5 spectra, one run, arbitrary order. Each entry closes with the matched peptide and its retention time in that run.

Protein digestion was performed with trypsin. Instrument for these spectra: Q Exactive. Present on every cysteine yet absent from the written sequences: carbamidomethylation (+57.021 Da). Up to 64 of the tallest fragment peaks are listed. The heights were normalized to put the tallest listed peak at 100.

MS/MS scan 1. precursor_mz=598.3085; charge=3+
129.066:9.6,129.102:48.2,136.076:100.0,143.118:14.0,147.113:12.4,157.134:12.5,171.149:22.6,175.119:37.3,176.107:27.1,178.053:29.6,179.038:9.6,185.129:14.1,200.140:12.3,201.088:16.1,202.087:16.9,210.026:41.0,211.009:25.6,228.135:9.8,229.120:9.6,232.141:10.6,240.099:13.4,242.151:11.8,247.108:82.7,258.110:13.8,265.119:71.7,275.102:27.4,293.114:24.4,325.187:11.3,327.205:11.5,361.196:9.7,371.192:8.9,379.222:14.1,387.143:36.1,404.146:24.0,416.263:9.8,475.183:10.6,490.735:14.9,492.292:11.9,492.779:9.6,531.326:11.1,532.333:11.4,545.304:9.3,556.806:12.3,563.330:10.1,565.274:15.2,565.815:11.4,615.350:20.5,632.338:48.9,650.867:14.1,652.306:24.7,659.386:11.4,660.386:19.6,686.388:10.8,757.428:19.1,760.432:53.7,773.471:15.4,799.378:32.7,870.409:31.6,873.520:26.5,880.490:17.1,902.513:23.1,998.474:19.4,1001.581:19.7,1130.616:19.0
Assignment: EYEAAVEQLKSEQIR
Confidence in the match: near certain
What each peak is: imm. Y at 136.08 | y1 at 175.12 | internal EA at 201.09 | internal VE at 229.12 | internal EQ-H2O at 240.10 | internal QL at 242.15 | internal EQ at 258.11 | a2 at 265.12 | b2-H2O at 275.10 | b2 at 293.11 | internal EQL at 371.19 | b3-H2O at 404.15 | y3 at 416.26 | b4-H2O at 475.18 | y8-H2O++ at 492.29 | y8-NH3++ at 492.78 | y4 at 545.30 | y9-H2O++ at 556.81 | y9++ at 565.82 | y10++ at 615.35 | y5 at 632.34 | y11++ at 650.87 | y12++ at 686.39 | y6 at 760.43 | y7 at 873.52 | y8 at 1001.58 | y9 at 1130.62
Eluted at 55.7 min

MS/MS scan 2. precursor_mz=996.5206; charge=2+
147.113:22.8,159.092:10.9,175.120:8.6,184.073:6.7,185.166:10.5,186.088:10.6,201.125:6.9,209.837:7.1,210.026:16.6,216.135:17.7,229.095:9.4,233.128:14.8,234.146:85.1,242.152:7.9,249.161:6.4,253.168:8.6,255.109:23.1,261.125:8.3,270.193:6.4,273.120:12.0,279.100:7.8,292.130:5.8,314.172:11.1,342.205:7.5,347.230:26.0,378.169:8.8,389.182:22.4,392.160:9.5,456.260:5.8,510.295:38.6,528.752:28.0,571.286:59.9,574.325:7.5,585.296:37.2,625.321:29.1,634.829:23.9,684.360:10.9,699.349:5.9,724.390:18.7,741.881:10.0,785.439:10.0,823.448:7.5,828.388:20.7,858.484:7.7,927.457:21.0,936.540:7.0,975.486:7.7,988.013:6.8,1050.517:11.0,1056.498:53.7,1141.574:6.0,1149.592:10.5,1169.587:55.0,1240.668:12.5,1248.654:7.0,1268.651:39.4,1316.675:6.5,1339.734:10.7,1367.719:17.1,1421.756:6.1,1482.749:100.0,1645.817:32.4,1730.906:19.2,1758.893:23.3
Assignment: LRGEDQEVELVVDYISK
Confidence in the match: near certain
What each peak is: y1 at 147.11 | internal IS at 201.13 | y2-H2O at 216.14 | y2 at 234.15 | b2-NH3 at 253.17 | b2 at 270.19 | internal DY at 279.10 | internal VVD at 314.17 | internal VEL at 342.21 | y3 at 347.23 | internal VDY at 378.17 | b4 at 456.26 | y4 at 510.30 | b9++ at 528.75 | b5 at 571.29 | b10++ at 585.30 | y5 at 625.32 | b11++ at 634.83 | b12++ at 684.36 | b6 at 699.35 | y6 at 724.39 | b13++ at 741.88 | b7 at 828.39 | b8 at 927.46 | y8 at 936.54 | precursor-NH3++ at 988.01 | b9 at 1056.50 | b10 at 1169.59 | b11 at 1268.65 | a12 at 1339.73 | b12 at 1367.72 | y12 at 1421.76 | b13 at 1482.75 | b14 at 1645.82 | a15 at 1730.91 | b15 at 1758.89
Eluted at 95.4 min

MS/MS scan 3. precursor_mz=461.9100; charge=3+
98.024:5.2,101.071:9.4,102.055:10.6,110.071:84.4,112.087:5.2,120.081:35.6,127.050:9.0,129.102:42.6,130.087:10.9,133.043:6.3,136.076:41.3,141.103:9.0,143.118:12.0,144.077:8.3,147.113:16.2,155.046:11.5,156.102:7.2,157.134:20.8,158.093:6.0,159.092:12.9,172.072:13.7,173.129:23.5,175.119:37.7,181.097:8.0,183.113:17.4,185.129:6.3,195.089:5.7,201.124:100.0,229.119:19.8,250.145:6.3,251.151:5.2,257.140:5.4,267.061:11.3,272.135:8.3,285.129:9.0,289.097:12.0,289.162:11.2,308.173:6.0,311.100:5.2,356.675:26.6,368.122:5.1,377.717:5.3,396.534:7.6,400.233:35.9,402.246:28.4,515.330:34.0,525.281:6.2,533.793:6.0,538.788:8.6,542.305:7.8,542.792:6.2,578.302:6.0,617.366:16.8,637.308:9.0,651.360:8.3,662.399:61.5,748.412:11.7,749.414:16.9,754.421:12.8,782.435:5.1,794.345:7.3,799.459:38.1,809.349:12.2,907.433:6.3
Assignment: NGENGIHFLLNR
Confidence in the match: near certain
What each peak is: imm. E at 102.06 | imm. H at 110.07 | imm. R-NH3 at 112.09 | imm. F at 120.08 | a2 at 144.08 | b2-NH3 at 155.05 | y1-NH3 at 158.09 | b2 at 172.07 | y1 at 175.12 | internal IH at 251.15 | y2-NH3 at 272.14 | y2 at 289.16 | internal GIH at 308.17 | y6++ at 400.23 | y3 at 402.25 | y4 at 515.33 | y9-NH3++ at 533.79 | y9++ at 542.31 | y5 at 662.40 | y6-NH3 at 782.44 | y6 at 799.46
Eluted at 60.9 min

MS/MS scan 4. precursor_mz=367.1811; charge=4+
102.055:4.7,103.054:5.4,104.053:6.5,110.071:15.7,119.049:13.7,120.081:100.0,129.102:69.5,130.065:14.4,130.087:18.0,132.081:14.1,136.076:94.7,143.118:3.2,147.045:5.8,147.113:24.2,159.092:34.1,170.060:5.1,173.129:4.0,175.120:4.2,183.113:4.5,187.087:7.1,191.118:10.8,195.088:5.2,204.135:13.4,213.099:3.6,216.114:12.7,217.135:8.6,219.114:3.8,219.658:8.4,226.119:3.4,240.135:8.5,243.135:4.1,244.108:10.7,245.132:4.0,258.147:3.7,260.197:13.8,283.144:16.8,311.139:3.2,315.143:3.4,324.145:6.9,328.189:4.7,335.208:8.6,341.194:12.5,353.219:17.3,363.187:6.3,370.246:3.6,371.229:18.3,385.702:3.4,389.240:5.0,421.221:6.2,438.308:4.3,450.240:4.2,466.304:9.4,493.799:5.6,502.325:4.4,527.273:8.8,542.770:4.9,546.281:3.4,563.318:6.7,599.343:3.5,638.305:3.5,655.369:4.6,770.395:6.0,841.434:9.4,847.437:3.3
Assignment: YFAGWADKWHGK
Confidence in the match: near certain
What each peak is: imm. H at 110.07 | imm. F at 120.08 | y1-H2O at 129.10 | y1-NH3 at 130.09 | imm. Y at 136.08 | y1 at 147.11 | imm. W at 159.09 | internal FA-CO at 191.12 | internal HG at 195.09 | y2 at 204.14 | internal GW-CO at 216.11 | internal FA at 219.11 | internal GW at 244.11 | a2 at 283.14 | b2 at 311.14 | internal AGW at 315.14 | internal WH at 324.15 | y5++ at 328.19 | y3 at 341.19 | y6++ at 385.70 | y7++ at 421.22 | y4 at 527.27 | y9++ at 542.77 | y5 at 655.37 | y6 at 770.40 | y7 at 841.43
Eluted at 56.3 min

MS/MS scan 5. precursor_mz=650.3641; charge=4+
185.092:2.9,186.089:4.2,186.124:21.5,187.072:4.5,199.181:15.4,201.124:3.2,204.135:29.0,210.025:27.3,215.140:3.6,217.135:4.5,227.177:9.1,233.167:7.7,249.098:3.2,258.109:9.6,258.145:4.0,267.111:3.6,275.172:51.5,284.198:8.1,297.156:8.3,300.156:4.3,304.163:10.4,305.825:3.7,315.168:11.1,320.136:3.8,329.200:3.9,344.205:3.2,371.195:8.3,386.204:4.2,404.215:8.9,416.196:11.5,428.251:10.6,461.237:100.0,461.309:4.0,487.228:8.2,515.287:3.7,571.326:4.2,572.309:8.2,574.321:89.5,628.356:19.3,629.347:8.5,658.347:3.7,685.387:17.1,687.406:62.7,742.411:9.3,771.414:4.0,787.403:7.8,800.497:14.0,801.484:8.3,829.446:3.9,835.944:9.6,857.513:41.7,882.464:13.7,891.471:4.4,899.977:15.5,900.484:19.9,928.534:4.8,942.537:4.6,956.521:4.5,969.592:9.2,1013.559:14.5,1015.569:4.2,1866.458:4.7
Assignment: GKELSGLGSALKNPFGNAGLLLGEAGK
Confidence in the match: near certain
What each peak is: internal NA at 186.09 | b2 at 186.12 | internal GE at 187.07 | internal LL-CO at 199.18 | internal LS at 201.12 | y2 at 204.14 | internal LL at 227.18 | internal GEA at 258.11 | b5++ at 258.15 | y3 at 275.17 | internal GLL at 284.20 | b3-H2O at 297.16 | internal LGE at 300.16 | b3 at 315.17 | y7++ at 344.21 | internal LGEA at 371.20 | y4-H2O at 386.20 | y4 at 404.22 | internal NPFG at 416.20 | b4 at 428.25 | y5 at 461.24 | internal PFGNA at 487.23 | b5 at 515.29 | b6 at 572.31 | y6 at 574.32 | b13++ at 628.36 | b7 at 685.39 | y7 at 687.41 | b8 at 742.41 | y8 at 800.50 | b9 at 829.45 | b17++ at 835.94 | y9 at 857.51 | b10-H2O at 882.46 | b19-NH3++ at 891.47 | b19++ at 899.98 | b10 at 900.48 | b20++ at 956.52 | b11 at 1013.56
Eluted at 98.2 min